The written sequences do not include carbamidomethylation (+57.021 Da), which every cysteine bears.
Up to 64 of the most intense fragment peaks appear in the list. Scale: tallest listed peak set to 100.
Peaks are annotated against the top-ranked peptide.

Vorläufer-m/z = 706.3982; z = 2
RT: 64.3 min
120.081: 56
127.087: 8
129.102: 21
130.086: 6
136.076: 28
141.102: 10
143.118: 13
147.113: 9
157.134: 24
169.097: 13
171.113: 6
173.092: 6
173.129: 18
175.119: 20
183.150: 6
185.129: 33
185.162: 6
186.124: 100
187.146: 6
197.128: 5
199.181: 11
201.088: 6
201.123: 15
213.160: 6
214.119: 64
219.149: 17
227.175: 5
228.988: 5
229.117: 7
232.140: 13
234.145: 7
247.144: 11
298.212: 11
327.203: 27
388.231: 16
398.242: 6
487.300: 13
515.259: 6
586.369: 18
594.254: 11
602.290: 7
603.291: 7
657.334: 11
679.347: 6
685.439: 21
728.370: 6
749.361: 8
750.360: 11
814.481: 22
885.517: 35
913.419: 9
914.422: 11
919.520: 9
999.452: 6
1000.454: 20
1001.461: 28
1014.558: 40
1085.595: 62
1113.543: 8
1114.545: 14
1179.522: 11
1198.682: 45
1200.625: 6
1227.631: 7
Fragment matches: 175.119 (y1 +R), 232.140 (y2 +G), 388.231 (y4 +GV), 487.300 (y5 +V), 586.369 (y6 +V), 685.439 (y7 +V), 814.481 (y8 +E), 885.517 (y9 +A), 1014.558 (y10 +E), 1085.595 (y11 +A), 1198.682 (y12 +L), 214.119 (b2 +NV), 327.203 (b3 +L), 398.242 (b4 +A), 186.124 (a2), 157.134 (internal-LA-CO), 173.092 (internal-AE-CO), 185.129 (internal-LA), 201.088 (internal-AE), 201.123 (internal-EV-CO), 213.160 (internal-VL), 229.117 (internal-EV), 298.212 (internal-VVV)
Call: NVLAEAEVVVGVGR
Match confidence: confident, 99%
PTMs: none
Molecular formula: C61H106N18O20
Monoisotopic mass: 1410.7831 Da
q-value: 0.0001
Neutral mass: 1410.782 Da
Order not shown by the fragments: N1-V2, G11-V12

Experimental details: Sample conditions: organism: Metallosphaera javensis; material: whole cells; treatment: none (host monoculture). For digestion, trypsin was used. Precursors were fragmented using HCD; instrument: Orbitrap Exploris 480.